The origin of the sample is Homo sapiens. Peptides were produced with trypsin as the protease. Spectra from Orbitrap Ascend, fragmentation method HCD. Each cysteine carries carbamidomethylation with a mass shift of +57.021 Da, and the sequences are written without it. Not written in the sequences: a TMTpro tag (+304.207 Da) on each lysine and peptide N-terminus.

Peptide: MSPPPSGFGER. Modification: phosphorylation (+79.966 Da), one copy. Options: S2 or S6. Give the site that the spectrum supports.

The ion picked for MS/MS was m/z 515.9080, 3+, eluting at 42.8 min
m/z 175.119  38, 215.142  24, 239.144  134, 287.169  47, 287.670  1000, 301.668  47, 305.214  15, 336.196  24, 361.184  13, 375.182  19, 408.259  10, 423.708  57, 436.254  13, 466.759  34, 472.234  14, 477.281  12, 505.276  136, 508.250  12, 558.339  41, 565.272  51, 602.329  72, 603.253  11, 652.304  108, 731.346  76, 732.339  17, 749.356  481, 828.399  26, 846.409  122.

S2, not S6, is consistent with y6 at 652.304, y7 at 749.356 and y8 at 846.409. The peptide is MS(ph)PPPSGFGER, with the modification on S2.

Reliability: confident, 99%
Fragment assignments: 175.119: y1 | 305.214: whole tag | 361.184: y3 | 375.182: y7++ | 408.259: a1 | 423.708: y8++ | 436.254: b1 | 472.234: y9++ | 505.276: b2-H3PO4 | 508.250: y4 | 565.272: y5 | 602.329: b3-H3PO4 | 603.253: b2 | 652.304: y6 | 731.346: y7-H2O | 749.356: y7 | 828.399: y8-H2O | 846.409: y8